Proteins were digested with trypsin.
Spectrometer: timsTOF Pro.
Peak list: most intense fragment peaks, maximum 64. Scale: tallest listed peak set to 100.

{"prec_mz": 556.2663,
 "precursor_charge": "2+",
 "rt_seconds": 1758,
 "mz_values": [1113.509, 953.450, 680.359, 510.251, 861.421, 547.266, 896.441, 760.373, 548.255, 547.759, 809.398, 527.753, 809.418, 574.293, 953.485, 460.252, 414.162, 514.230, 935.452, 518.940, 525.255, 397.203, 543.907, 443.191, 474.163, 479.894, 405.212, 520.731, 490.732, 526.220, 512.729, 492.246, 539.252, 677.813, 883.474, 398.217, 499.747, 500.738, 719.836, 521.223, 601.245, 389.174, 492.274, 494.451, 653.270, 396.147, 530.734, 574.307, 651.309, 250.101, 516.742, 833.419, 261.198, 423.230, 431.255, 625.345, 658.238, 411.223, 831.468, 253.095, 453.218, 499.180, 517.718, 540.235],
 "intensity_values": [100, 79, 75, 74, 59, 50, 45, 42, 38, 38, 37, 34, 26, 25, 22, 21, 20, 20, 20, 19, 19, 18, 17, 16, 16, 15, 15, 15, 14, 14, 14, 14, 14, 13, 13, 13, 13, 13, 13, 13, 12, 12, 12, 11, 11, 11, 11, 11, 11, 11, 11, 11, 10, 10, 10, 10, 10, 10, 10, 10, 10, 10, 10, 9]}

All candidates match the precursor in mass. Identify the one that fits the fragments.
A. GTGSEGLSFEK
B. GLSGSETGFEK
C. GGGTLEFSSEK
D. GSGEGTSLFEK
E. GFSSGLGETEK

Option A.

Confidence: near certain
Annotation:
423.230	y3
510.251	y4
680.359	y6
809.398	y7
405.212	y7++
896.441	y8
953.450	y9
527.753	y10++
492.246	y4-H2O
935.452	y9-H2O
414.162	b5-H2O
547.266	parent-H2O++
547.759	parent-NH3++